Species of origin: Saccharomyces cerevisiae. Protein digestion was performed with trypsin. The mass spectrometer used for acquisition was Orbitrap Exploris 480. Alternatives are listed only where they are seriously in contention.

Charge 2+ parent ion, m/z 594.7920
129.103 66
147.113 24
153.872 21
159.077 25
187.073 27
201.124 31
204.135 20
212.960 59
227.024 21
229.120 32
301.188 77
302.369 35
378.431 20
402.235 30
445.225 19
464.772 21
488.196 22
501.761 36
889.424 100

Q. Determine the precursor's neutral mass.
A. 1187.569 Da; that is (m/z − 1.00728) times 2.

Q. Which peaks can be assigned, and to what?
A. {"147.11": "y1 +K", "204.14": "y2 +G", "301.19": "y3 +P", "402.24": "y4 +T", "889.42": "y8", "501.76": "y9²⁺ +I", "187.07": "b2 +AD", "129.10": "y1-H2O", "159.08": "a2", "201.12": "internal DI-CO", "229.12": "internal DI"}

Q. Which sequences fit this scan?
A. {"ADIDDEKTPGK": "99%"}

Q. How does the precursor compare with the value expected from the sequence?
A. The calculated m/z comes out at 594.7908, for an error of +2.1 ppm.

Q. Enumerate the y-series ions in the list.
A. y1, y2, y3, y4, y8 and y9.

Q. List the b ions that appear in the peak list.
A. b2.

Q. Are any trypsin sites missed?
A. 1, located after K7.